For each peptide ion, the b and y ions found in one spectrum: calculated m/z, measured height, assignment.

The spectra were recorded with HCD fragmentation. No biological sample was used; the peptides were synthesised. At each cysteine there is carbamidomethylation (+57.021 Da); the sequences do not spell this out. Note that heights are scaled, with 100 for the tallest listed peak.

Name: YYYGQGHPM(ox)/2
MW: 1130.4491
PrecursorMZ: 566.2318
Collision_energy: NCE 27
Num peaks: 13
166.053 1 y(1)
263.106 12 y(2)
327.134 35 b(2)
400.165 2 y(3)
403.169 7 y(7)(2+)
457.186 8 y(4)
484.700 4 y(8)(2+)
490.197 3 b(3)
585.245 5 y(5)
642.266 45 y(6)
805.330 100 y(7)
869.358 2 b(7)
968.393 12 y(8)

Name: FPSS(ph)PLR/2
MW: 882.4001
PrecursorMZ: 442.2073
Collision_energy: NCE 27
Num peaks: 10
175.119 6 y(1)
245.128 7 b(2)
288.203 1 y(2)
320.147 1 y(5)(2+)
332.160 1 b(3)
368.673 100 y(6)(2+)
385.256 14 y(3)
552.254 2 y(4)
639.286 14 y(5)
736.339 13 y(6)

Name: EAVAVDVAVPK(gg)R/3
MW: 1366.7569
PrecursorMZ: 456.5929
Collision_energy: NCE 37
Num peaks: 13
175.119 20 y(1)
201.087 9 b(2)
257.658 16 y(3)(2+)
300.155 9 b(3)
371.193 9 b(4)
417.257 4 y(2)
470.261 3 b(5)
514.310 100 y(3)
585.288 9 b(6)
613.378 17 y(4)
684.415 21 y(5)
783.484 4 y(6)
898.510 7 y(7)

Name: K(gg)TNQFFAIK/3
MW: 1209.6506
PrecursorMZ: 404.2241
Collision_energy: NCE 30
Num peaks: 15
147.113 77 y(1)
229.622 5 b(3)(2+)
239.655 5 y(4)(2+)
260.197 49 y(2)
313.189 3 y(5)(2+)
331.234 63 y(3)
344.193 22 b(2)
367.185 7 b(5)(2+)
458.236 21 b(3)
478.302 100 y(4)
586.294 29 b(4)
625.371 37 y(5)
733.363 6 b(5)
753.429 9 y(6)
867.472 4 y(7)

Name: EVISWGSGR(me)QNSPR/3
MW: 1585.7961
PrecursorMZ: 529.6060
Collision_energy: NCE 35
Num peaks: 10
229.118 13 b(2)
414.725 3 y(7)(2+)
458.241 7 y(8)(2+)
486.752 64 y(9)(2+)
579.792 39 y(10)(2+)
614.807 8 b(11)(2+)
615.314 5 b(5)
623.308 100 y(11)(2+)
679.850 63 y(12)(2+)
729.384 4 y(13)(2+)

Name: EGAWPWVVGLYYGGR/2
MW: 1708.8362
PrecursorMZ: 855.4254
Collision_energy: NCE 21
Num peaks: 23
258.108 16 b(3)
289.162 4 y(3)
444.188 38 b(4)
452.225 6 y(4)
541.241 4 b(5)
615.289 11 y(5)
633.835 66 y(11)(2+)
726.875 30 y(12)(2+)
728.373 4 y(6)
762.393 1 y(13)(2+)
785.394 33 y(7)
790.904 1 y(14)(2+)
826.388 14 b(7)
884.462 32 y(8)
925.457 11 b(8)
982.478 1 b(9)
983.531 12 y(9)
1095.562 3 b(10)
1169.610 7 y(10)
1258.625 2 b(11)
1266.663 100 y(11)
1421.689 1 b(12)
1452.742 2 y(12)

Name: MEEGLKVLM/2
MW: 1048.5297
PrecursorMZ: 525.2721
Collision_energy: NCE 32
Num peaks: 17
150.058 72 y(1)
261.090 100 b(2)
263.142 28 y(2)
362.211 2 y(3)
390.133 13 b(3)
394.205 3 b(7)(2+)
447.154 12 b(4)
450.747 5 b(8)(2+)
490.306 27 y(4)
560.238 17 b(5)
603.390 7 y(5)
660.411 27 y(6)
688.333 11 b(6)
787.402 42 b(7)
789.454 46 y(7)
900.486 28 b(8)
918.496 27 y(8)

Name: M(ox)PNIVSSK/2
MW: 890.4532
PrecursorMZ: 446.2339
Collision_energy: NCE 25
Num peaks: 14
147.113 20 y(1)
234.145 22 y(2)
245.095 16 b(2)
321.177 100 y(3)
359.138 4 b(3)
372.716 34 y(7)(2+)
420.245 44 y(4)
472.222 9 b(4)
533.329 21 y(5)
571.291 8 b(5)
647.372 41 y(6)
658.323 3 b(6)
744.425 66 y(7)
745.355 1 b(7)

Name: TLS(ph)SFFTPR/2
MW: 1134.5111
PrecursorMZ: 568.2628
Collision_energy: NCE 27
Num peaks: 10
175.119 5 y(1)
215.139 56 b(2)
272.172 30 y(2)
373.219 28 y(3)
382.137 8 b(3)
517.739 4 y(8)(2+)
520.288 56 y(4)
667.356 30 y(5)
754.388 34 y(6)
921.387 100 y(7)

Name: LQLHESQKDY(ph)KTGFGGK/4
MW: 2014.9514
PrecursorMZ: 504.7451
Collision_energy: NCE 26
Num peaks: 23
147.113 2 y(1)
242.150 17 b(2)
261.156 2 y(3)
394.185 1 y(10)(3+)
465.246 3 y(5)
465.882 4 y(12)(3+)
469.213 19 y(8)(2+)
484.229 5 b(11)(3+)
508.896 1 y(13)(3+)
517.912 1 b(12)(3+)
526.726 4 y(9)(2+)
540.278 10 b(9)(2+)
554.582 36 y(14)(3+)
566.293 3 y(6)
590.774 5 y(10)(2+)
592.277 100 y(15)(3+)
621.336 1 b(5)
623.956 3 b(16)(3+)
634.963 14 y(16)(3+)
698.319 3 y(12)(2+)
725.840 3 b(11)(2+)
762.840 8 y(13)(2+)
831.370 3 y(14)(2+)

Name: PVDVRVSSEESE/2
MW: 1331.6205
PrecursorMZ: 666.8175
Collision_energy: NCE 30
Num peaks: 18
148.060 47 y(1)
197.128 35 b(2)
235.092 100 y(2)
312.155 21 b(3)
364.135 7 y(3)
485.254 30 b(9)(2+)
549.775 69 b(10)(2+)
567.325 16 b(5)
593.291 56 b(11)(2+)
753.425 19 b(7)
840.457 14 b(8)
922.411 8 y(8)
969.500 54 b(9)
1021.480 22 y(9)
1098.543 78 b(10)
1136.507 76 y(10)
1185.575 22 b(11)
1235.575 23 y(11)

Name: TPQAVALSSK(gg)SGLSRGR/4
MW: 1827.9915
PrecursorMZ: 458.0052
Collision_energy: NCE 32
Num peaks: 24
130.085 7 y(3)(3+)
175.119 4 y(1)
199.108 4 b(2)
232.140 2 y(2)
323.193 4 y(6)(2+)
327.166 2 b(3)
354.532 3 y(9)(3+)
366.709 28 y(7)(2+)
383.543 6 y(10)(3+)
398.203 11 b(4)
421.237 2 y(11)(3+)
487.778 16 y(8)(2+)
497.272 14 b(5)
531.294 41 y(9)(2+)
568.309 22 b(6)
574.810 100 y(10)(2+)
576.655 2 y(16)(3+)
631.352 22 y(11)(2+)
645.379 2 y(6)
666.871 22 y(12)(2+)
681.393 2 b(7)
716.405 8 y(13)(2+)
751.924 7 y(14)(2+)
815.953 3 y(15)(2+)

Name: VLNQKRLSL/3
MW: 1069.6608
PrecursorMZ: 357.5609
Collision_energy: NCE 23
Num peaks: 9
132.102 1 y(1)
213.160 2 b(2)
219.134 1 y(2)
372.740 2 y(6)(2+)
429.761 45 y(7)(2+)
486.303 100 y(8)(2+)
488.319 2 y(4)
616.414 4 y(5)
744.473 3 y(6)